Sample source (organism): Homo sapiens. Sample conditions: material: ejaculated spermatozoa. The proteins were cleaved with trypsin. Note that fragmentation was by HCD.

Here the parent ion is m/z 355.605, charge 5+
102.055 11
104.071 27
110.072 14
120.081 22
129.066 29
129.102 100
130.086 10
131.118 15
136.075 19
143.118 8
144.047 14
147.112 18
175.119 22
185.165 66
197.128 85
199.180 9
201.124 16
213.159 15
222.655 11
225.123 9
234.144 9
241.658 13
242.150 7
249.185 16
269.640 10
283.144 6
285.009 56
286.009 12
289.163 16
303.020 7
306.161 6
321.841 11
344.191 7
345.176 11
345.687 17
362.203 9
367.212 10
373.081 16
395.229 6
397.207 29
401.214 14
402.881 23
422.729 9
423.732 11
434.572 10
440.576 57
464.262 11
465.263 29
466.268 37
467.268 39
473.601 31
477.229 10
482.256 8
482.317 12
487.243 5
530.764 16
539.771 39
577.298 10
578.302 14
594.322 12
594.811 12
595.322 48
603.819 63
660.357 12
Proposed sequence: EIIVIKDTEKKDQSK, 99%
Mods: none; Chemical formula: C77H136N20O27; Calculated monoisotopic mass: 1772.9884 Da; Cleavages seen: 10 of 14; Protein: A-kinase anchor protein 4 (AKAP4, Q5JQC9); Residues whose order the peaks leave open: E1-I3, T8-E9
Interpreted peaks: 102.06 a1, 129.10 y1-H2O, 130.09 y1-NH3, 147.11 y1, 225.12 b2-H2O, 234.14 y2, 321.84 y8(3+), 344.19 y3-H2O, 345.18 y3-NH3, 362.20 y3, 367.21 y6(2+), 402.88 y10(3+), 422.73 y7-H2O(2+), 440.58 y11(3+), 473.60 y12(3+), 477.23 y4, 482.26 y8(2+), 530.76 y9-H2O(2+), 539.77 y9(2+), 594.81 y10-H2O(2+), 603.82 y10(2+), 660.36 y11(2+)